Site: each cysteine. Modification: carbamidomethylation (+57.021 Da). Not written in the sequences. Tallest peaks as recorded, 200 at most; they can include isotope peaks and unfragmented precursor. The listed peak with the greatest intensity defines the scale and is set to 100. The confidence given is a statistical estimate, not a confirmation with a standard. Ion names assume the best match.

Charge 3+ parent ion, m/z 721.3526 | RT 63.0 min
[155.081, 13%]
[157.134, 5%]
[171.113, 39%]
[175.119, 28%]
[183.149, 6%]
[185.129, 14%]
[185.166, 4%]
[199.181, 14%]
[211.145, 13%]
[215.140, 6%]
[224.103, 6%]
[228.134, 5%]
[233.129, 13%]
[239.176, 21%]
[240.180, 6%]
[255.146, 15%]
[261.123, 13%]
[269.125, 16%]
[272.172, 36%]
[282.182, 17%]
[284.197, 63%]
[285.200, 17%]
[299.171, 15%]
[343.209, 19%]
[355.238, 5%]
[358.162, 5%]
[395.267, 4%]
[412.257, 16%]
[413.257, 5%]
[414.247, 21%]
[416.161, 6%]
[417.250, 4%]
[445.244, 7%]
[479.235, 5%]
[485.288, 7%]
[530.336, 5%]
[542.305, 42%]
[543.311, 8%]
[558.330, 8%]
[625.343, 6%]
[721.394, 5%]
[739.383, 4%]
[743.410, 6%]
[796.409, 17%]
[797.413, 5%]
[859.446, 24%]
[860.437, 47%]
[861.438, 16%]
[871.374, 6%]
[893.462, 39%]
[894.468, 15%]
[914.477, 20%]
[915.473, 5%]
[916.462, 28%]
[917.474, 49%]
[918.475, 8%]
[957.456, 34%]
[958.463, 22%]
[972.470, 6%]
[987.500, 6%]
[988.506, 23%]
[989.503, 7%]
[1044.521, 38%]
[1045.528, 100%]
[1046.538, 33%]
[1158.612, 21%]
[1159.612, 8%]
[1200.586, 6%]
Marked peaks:
y1 +R 175.119
y2 +P 272.172
y3 +A 343.209
y4 +A 414.247
y5 +A 485.288
y6 +G 542.305
y10 957.456
y10^2+ 479.235
b2 +YP 261.123
b4 +LA 445.244
b5 +L 558.330
b7 +GQ 743.410
b9 +GN 914.477
y2-17 255.146
y7-64 625.343
y8-64 739.383
y9-64 796.409
y10-64 893.462
b10-17 1044.521
a2 233.129
a4 417.250
a5 530.336
internal PGN 269.125
internal PLA 282.182
internal LGQ 299.171
internal PLAL 395.267
internal PGNM[Oxidation] 416.161
y6 13C 543.311
y9-64 13C 797.413
y10-64 13C 894.468
b9 13C 915.473
y10 13C 958.463
Best match: YPLALGQGNFGSPGNM[Oxidation]GAAAPR (prob. 0.99)
Calculated mass: 2161.0375 Da
Precursor mass error: -0.7 ppm
Matched intensity: 43%
Bond coverage: 12 of 21
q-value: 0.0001
Source protein: DNA gyrase subunit A (gyrA, A0ACD4B600)
Observed mass: 2161.036 Da
Residues whose order the peaks leave open: Y1-P2, L3-A4, G6-Q7, G8-N9, F10-S12, P13-M16
Probably mixed in: VAIIGAGPSGMAQLR, 2+, precursor 720.90. Ions: b2 171.113, b3 284.197, y8 859.446, y9 916.462, y10 987.500

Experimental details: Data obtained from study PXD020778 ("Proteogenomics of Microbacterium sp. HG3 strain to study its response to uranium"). Sample from Microbacterium sp. Sample details: strain: HG3. Proteins were digested with trypsin. Run on Q Exactive HF.